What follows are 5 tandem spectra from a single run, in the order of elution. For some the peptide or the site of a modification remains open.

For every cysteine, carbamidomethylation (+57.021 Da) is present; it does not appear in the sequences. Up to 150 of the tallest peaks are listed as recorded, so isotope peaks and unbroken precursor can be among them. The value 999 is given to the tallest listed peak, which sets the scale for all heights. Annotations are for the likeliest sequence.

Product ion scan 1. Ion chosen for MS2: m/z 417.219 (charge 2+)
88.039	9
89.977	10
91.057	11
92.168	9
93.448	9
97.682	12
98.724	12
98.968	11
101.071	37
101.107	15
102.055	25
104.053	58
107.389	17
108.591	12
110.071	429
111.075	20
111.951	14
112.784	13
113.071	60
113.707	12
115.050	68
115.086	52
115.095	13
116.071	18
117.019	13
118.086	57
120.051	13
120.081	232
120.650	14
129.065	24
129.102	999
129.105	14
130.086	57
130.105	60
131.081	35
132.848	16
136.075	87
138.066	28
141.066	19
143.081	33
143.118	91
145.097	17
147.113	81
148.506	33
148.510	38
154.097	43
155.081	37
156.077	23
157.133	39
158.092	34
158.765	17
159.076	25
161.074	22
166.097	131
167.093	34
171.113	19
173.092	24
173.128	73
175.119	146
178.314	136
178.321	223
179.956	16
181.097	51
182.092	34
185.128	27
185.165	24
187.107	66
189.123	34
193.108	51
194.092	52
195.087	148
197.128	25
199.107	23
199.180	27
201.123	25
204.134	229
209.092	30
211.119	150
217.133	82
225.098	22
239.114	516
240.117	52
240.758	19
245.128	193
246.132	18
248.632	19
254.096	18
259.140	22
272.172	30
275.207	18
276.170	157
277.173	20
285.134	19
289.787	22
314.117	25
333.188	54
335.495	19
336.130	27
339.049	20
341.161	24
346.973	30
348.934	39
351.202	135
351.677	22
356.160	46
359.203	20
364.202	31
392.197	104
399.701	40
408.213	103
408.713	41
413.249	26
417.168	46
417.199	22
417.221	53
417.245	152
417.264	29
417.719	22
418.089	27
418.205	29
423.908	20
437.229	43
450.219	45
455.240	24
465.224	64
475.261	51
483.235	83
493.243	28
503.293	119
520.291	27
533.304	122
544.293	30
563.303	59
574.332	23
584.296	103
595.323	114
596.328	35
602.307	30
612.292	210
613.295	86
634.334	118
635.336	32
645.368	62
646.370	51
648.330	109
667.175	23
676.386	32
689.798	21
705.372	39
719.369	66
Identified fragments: a1 (101.071), M immonium (104.053), y1-17 (158.092), y1 (175.119), b2-18 (182.092), y2-17 (259.140), b3-17 (314.117), y3 (333.188), parent-18(2+) (408.213), parent-18(2+) iso1 (408.713), parent(2+) (417.221), parent(2+) iso1 (417.719), b5-18 (483.235), y5 (503.293), y6 (634.334), y6 iso1 (635.336), y7 (705.372)
Putative peptide: QAMGLGTR
Assignment confidence: 80%
Not ruled out: QAMGIGTR, probability 10%
The I/L forms fit the peaks equally well.
Measured neutral mass: 832.423 Da

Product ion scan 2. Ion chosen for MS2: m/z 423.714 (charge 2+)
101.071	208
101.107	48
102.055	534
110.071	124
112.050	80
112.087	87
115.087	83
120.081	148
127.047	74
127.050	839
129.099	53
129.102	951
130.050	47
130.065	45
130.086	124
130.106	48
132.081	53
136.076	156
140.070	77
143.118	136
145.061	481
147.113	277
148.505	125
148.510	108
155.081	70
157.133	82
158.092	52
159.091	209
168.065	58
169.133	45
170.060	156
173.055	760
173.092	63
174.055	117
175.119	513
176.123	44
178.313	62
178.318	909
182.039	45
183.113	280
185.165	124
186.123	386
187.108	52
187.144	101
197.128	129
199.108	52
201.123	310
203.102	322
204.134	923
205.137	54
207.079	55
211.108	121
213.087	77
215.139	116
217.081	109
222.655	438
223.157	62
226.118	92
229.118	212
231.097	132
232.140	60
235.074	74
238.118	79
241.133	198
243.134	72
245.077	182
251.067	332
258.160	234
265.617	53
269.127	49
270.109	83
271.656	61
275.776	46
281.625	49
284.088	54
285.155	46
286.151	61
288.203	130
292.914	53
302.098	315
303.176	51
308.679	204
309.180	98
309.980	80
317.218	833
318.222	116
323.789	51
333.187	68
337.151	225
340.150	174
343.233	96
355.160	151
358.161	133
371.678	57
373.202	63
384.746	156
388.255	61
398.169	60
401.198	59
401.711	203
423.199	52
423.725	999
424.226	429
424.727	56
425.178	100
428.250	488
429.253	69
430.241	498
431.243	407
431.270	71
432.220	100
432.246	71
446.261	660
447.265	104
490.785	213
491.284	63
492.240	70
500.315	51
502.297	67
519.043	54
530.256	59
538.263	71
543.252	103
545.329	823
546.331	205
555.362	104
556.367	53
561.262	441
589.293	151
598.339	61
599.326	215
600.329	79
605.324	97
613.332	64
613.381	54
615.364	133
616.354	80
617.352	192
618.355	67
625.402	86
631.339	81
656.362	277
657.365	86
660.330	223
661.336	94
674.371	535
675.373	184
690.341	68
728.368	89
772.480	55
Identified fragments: K immonium (101.107), E immonium (102.055), y1-18 (129.102), y1-17 (130.086), a2 (145.061), y1 (147.113), b2 (173.055), y2-18 (186.123), y2-17 (187.108), y2 (204.134), y2 iso1 (205.137), b3-18 (284.088), b3 (302.098), y3 (317.218), y3 iso1 (318.222), int(EVE-18) (340.150), int(EVE) (358.161), y4-18 (428.250), y4-18 iso1 (429.253), y4 (446.261), y4 iso1 (447.265), y5 (545.329), y5 iso1 (546.331), y6-18 (656.362), y6-18 iso1 (657.365), y6 (674.371), y6 iso1 (675.373)
Putative peptide: GDEVELGK
Assignment confidence: 95%
Formula: C35H59N9O15; Measured neutral mass: 845.413 Da; Stretches of unproven order: G1-D2

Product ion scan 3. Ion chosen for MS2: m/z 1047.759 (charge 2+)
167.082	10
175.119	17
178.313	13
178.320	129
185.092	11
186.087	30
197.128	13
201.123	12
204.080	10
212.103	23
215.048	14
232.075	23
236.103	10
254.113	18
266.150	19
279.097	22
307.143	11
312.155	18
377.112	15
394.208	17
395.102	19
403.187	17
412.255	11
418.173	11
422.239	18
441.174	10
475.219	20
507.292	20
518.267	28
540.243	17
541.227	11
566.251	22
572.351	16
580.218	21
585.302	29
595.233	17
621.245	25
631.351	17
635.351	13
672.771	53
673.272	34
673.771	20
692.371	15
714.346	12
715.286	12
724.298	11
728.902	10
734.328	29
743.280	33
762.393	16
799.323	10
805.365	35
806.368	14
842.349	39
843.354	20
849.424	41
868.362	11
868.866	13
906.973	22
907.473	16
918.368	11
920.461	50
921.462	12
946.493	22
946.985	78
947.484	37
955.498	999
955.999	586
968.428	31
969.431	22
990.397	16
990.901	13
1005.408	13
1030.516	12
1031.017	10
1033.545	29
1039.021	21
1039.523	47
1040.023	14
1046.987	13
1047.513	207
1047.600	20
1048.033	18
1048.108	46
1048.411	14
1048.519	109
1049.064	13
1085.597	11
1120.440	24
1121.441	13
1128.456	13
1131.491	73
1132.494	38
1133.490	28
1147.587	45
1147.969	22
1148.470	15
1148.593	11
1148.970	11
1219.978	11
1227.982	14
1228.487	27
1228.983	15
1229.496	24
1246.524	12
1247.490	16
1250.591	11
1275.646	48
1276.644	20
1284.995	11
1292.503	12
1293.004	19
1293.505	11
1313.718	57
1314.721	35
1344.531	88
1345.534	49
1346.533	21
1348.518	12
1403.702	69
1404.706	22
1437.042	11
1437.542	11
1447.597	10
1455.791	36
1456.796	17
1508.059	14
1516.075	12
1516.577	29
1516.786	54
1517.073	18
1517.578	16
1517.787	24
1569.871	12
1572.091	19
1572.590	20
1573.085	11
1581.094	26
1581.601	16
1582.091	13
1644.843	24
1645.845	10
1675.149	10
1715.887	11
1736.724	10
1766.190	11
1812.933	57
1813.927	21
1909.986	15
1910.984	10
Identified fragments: -
Putative peptide: not identified
Measured neutral mass: 2093.503 Da

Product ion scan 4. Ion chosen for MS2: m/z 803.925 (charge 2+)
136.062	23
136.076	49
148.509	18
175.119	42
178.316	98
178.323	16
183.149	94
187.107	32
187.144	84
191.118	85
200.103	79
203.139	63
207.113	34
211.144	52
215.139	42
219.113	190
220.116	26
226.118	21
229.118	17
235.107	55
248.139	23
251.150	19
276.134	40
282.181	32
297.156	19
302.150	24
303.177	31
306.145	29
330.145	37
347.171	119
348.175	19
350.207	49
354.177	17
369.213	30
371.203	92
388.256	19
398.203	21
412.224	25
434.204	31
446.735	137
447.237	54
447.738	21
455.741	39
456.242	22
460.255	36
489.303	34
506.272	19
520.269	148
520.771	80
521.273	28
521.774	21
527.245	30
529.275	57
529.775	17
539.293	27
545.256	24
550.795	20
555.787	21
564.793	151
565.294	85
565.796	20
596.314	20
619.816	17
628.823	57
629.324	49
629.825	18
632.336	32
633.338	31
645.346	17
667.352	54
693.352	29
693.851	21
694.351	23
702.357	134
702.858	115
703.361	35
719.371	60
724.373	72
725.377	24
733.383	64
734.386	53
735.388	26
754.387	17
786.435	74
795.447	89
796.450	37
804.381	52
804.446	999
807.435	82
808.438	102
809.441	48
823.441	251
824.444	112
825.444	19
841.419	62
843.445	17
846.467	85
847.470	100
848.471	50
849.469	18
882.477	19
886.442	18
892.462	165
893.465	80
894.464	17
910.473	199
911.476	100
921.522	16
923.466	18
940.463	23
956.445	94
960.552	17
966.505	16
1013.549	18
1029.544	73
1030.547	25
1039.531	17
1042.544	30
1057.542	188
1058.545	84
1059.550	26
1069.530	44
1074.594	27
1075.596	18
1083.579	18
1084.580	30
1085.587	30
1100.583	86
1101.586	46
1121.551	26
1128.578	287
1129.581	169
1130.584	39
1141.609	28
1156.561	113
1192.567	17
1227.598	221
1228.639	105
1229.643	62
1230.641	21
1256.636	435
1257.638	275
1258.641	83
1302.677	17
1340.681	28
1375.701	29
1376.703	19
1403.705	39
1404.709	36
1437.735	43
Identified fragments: -
Putative peptide: no peptide assigned
Measured neutral mass: 1605.835 Da

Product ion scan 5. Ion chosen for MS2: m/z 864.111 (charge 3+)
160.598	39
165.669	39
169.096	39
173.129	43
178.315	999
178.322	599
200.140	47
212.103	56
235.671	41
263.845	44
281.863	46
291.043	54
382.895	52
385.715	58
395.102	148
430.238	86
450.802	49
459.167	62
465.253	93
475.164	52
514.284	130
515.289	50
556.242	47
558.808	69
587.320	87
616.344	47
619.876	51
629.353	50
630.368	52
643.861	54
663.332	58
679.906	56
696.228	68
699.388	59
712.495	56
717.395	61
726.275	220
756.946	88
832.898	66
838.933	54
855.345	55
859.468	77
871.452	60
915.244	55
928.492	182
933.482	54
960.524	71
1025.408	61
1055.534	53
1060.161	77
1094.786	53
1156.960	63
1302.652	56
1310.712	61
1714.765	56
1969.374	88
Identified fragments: -
Putative peptide: unassigned
Measured neutral mass: 2589.311 Da

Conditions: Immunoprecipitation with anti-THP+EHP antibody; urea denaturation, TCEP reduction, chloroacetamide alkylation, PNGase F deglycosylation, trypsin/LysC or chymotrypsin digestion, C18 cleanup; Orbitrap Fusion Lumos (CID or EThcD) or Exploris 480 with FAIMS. Sample conditions: organism: Homo sapiens; method: Orbitrap Fusion Lumos, trypsin digest, EThcD. Proteolytic enzyme: trypsin. Ion dissociation was performed by HCD.